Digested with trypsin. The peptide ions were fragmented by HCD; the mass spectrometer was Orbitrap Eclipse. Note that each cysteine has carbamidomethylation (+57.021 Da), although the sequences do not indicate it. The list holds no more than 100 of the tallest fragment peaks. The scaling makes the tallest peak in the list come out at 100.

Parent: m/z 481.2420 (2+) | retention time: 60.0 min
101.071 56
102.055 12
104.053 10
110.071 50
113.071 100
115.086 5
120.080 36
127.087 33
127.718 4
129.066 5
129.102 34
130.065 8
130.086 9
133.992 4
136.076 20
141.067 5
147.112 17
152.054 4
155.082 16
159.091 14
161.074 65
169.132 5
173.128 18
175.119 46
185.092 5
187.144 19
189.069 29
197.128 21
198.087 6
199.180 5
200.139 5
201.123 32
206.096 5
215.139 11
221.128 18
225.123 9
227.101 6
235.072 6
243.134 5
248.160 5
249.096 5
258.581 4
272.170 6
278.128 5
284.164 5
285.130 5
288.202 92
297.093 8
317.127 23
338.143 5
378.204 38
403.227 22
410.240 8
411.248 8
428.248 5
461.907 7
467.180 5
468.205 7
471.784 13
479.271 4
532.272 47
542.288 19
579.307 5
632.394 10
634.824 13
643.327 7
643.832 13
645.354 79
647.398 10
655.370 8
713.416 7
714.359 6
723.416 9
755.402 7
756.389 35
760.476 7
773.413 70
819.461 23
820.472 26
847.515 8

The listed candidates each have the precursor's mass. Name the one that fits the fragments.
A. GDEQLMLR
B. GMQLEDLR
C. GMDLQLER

B
Matched b and y ions stand at 2 for A, 8 for B and 3 for C.

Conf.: 0.99
Fragment annotation:
mz,ion
175.12,y1
288.20,y2
403.23,y3
532.27,y4
645.35,y5
773.41,y6
189.07,b2
317.13,b3
755.40,y6-H2O
756.39,y6-NH3
378.20,y6-H2O++
161.07,a2
101.07,immonium Q
102.06,immonium E
104.05,immonium M